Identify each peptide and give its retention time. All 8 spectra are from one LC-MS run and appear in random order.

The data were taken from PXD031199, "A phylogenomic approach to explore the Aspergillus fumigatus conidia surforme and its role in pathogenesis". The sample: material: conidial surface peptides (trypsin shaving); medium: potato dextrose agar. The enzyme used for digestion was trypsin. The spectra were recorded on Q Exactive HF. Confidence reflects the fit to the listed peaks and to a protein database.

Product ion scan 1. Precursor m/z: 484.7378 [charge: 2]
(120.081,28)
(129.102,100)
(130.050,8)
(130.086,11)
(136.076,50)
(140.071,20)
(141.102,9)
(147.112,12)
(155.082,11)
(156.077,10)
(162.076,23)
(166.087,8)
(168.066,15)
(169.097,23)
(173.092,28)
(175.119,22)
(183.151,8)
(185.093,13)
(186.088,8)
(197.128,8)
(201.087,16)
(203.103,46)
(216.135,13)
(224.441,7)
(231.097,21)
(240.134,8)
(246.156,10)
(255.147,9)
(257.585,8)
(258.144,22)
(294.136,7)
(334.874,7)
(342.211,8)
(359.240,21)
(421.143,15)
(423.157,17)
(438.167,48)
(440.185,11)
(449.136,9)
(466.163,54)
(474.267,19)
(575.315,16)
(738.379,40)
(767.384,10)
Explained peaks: y1 175.12; y2 246.16; y3 359.24; y4 474.27; y5 575.32; y6 738.38; b2 231.10; y3-NH3 342.21; a2 203.10; immonium Y 136.08
Interpretation: TEYTDLAR (confidence 99%)
Retention time: 31.7 min

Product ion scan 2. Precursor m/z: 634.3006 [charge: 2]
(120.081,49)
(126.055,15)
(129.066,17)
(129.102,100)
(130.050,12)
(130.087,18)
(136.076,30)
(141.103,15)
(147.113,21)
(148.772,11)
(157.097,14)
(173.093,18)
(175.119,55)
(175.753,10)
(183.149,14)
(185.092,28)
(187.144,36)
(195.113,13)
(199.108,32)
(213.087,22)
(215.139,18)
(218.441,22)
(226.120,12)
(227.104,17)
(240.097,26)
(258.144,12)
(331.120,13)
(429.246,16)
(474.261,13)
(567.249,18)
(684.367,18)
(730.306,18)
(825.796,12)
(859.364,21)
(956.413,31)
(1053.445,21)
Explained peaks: y1 175.12; y5 567.25; y6 730.31; y7 859.36; y8 956.41; y9 1053.45; b2 215.14; a2 187.14; immonium Y 136.08
Interpretation: TIPPEYGYGDR (confidence 99%)
Retention time: 38.4 min

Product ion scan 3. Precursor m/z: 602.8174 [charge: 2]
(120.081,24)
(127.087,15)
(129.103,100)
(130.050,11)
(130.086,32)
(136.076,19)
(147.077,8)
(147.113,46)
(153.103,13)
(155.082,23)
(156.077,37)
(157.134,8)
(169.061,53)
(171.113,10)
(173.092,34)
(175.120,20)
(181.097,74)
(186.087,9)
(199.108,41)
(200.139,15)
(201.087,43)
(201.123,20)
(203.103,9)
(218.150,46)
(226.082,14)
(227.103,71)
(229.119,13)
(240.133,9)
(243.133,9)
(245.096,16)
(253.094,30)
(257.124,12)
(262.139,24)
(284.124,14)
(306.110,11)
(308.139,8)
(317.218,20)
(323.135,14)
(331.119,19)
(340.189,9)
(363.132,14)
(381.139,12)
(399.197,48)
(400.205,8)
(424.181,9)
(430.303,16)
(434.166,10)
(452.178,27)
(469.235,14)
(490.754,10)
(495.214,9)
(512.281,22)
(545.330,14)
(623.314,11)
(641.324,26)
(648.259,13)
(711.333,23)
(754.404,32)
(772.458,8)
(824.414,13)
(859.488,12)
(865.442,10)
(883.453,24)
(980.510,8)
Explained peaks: y1 147.11; y2 218.15; y3 317.22; y4 430.30; y5 545.33; y8 772.46; y9 859.49; b2 245.10; y1-H2O 129.10; y1-NH3 130.09; y2-H2O 200.14; y2-NH3 201.12; b2-CH4SO 181.10; b8-CH4SO 711.33; b9-CH4SO 824.41
Interpretation: M[+15.9949]PTSGAVDLVAK (confidence 99%)
Retention time: 38.1 min

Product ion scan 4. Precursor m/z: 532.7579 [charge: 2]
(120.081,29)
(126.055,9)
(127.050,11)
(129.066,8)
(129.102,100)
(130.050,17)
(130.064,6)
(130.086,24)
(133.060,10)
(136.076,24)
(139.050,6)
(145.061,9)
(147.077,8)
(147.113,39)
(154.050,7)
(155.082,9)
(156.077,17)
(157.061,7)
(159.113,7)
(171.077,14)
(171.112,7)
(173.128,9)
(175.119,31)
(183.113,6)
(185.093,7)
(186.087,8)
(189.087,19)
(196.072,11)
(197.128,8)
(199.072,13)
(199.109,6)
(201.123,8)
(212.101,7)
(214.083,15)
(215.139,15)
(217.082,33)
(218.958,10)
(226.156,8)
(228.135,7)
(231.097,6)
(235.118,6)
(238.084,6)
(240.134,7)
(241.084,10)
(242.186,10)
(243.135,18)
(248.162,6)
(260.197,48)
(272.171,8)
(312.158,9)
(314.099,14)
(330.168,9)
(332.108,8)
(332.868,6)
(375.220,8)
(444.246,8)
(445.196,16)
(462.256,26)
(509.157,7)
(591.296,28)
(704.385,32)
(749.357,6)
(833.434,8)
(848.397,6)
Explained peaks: y1 147.11; y2 260.20; y3 375.22; y4 462.26; y5 591.30; y6 704.39; y7 833.43; b2 145.06; y1-H2O 129.10; y1-NH3 130.09; y2-H2O 242.19; y4-H2O 444.25; b2-H2O 127.05; b3-H2O 214.08; internal SEL-H2O 312.16; internal ESD-H2O 314.10; internal SEL 330.17; internal ESD 332.11; internal LESD 445.20
Interpretation: GSSELESDIK (confidence 99%)
Retention time: 28.0 min

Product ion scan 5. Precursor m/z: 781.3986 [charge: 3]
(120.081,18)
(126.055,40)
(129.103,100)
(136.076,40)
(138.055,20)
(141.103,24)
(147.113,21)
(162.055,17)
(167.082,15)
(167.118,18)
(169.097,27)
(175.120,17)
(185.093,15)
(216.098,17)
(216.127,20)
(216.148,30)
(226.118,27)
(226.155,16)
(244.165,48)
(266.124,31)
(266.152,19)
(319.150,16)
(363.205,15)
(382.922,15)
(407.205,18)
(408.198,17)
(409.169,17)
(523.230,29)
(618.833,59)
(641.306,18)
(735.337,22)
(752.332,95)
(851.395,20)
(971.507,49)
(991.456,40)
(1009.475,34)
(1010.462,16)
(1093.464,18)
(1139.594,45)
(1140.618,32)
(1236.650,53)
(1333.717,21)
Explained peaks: y1 147.11; y2 244.17; y9 971.51; y11 1139.59; y12 1236.65; y12^2+ 618.83; y13 1333.72; b2 266.12; b4 408.20; b5 523.23; b7 752.33; b8 851.40; b10 1009.48; y1-H2O 129.10; y2-H2O 226.16; b3-H2O 319.15; b10-H2O 991.46; internal PA-CO 141.10; internal SP-H2O 167.08; internal PA 169.10; internal SP 185.09; internal TN 216.10; internal PQ 226.12; internal PPA 266.15; internal PPPA 363.21
Interpretation: HQAADTQVASPPPAPQTNVTSPK (confidence 99%)
Retention time: 34.5 min

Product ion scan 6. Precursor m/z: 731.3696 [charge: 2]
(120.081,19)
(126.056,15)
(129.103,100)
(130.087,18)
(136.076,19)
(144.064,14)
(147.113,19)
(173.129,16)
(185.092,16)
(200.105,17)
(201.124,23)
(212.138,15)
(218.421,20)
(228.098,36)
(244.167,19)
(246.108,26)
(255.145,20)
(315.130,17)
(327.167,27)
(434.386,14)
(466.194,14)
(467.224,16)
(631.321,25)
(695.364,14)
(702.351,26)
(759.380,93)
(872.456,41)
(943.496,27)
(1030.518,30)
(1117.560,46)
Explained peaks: y7 631.32; y8 702.35; y9 759.38; y10 872.46; y11 943.50; y12 1030.52; y13 1117.56; b3 246.11; y2-NH3 255.15; b3-H2O 228.10; b4-H2O 327.17; internal TV-CO 173.13; internal TV 201.12
Interpretation: SGTVSSALGASGTGGPR (confidence 99%)
Retention time: 32.5 min

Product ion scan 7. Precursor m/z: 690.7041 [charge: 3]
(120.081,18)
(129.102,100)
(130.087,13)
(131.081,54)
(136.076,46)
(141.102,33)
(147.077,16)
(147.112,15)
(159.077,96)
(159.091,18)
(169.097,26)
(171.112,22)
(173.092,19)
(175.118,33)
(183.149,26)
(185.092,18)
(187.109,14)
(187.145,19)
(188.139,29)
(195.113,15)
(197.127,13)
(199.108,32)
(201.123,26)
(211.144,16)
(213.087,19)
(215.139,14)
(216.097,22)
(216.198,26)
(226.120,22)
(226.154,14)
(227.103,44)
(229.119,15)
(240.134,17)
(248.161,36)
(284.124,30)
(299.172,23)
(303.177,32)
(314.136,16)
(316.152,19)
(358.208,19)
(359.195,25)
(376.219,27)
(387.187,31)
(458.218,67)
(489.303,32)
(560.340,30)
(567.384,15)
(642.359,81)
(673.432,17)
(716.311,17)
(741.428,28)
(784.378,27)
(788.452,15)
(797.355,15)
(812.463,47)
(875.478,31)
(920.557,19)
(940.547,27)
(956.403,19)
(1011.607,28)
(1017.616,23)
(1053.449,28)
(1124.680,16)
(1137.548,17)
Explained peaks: y1 147.11; y2 248.16; y3 376.22; y4 489.30; y5 560.34; y7 788.45; y8 875.48; b2 171.11; b3 299.17; y1-H2O 129.10; y1-NH3 130.09; y3-H2O 358.21; y3-NH3 359.20
Interpretation: IGQPGEKGSVEISDLAIQTK (confidence 99%)
Retention time: 46.4 min

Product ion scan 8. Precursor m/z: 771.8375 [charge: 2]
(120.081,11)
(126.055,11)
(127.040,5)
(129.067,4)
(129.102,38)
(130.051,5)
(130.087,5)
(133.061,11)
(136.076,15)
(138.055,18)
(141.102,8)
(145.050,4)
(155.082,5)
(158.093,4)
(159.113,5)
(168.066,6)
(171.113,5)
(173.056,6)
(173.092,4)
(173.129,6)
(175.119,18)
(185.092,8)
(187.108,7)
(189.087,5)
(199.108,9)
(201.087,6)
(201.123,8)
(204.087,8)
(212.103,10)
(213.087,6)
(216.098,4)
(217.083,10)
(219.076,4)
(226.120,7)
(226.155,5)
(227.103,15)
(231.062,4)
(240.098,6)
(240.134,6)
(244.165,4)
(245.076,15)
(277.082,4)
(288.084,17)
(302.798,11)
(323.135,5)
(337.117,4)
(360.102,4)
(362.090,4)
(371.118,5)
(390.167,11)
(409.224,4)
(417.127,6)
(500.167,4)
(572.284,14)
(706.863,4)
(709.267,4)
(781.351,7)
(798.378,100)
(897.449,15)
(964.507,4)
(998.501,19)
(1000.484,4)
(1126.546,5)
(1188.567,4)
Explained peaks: y1 175.12; y3 409.22; y4 572.28; y6 798.38; y7 897.45; y8 998.50; y9 1126.55; b2 173.06; b3 288.08; b4 417.13; y1-NH3 158.09; y6-NH3 781.35; internal DDE 360.10; internal PEY 390.17; immonium Y 136.08
Interpretation: GDDEQTVPEYYAR (confidence 99%)
Retention time: 37.3 min